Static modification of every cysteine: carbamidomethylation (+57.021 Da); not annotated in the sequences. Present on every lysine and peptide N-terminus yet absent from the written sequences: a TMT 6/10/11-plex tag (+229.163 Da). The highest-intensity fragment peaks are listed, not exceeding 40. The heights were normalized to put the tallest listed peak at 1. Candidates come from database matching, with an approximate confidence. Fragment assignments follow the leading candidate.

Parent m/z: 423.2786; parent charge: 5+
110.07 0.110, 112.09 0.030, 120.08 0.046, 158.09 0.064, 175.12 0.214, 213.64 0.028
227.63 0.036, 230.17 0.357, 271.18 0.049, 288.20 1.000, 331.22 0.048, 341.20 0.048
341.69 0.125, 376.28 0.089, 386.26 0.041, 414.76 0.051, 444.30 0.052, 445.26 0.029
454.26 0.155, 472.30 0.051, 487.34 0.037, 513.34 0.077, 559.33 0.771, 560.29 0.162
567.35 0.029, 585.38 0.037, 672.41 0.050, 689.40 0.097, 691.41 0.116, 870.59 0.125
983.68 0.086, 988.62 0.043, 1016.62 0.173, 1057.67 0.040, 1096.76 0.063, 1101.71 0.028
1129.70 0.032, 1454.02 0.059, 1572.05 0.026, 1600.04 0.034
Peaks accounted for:
mz,ion
110.07,immonium H
230.17,intact tag
376.28,y1
445.26,b3
513.34,y2
560.29,b4
870.59,y3
983.68,y4
988.62,a6
1016.62,b6
1096.76,y5
1101.71,a7
1129.70,b7
1454.02,y6
1572.05,a9
1600.04,b9
Suggested sequence: GTGDVKLLKHK
Confidence: 98%
Also possible: -
Mods: only the fixed ones | Theoretical neutral mass: 2111.3602 Da | Explained intensity: 32% | Bond coverage: 8 of 10 | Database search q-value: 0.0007 | From protein: Ran-specific GTPase-activating protein (RANBP1, P43487) | Position in protein: 71-81 | Species: Homo sapiens | Measured neutral mass: 2111.357 Da

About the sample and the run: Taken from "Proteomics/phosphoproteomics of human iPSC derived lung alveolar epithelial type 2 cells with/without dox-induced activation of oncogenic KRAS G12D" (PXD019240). The material is from Homo sapiens. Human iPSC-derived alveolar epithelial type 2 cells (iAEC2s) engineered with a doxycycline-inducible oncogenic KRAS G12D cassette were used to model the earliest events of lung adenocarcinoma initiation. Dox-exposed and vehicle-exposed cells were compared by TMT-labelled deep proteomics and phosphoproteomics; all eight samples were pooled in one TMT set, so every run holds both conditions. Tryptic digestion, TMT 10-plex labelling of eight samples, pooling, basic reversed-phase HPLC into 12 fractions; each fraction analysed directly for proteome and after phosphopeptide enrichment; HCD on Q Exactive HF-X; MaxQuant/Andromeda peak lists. Experimental condition: strain: iPSC line with NKX2-1 GFP and SFTPC tdTomato reporters; material: iPSC-derived alveolar epithelial type 2 cells; genotype: doxycycline-inducible KRAS G12D in AAVS1; extract: whole proteome; tmt mix: doxycycline vs vehicle. Proteins were proteolysed with trypsin. The measurements were made on Q Exactive HF-X. Multiply charged fragments may be listed at their singly charged m/z, since the data were charge-deconvoluted.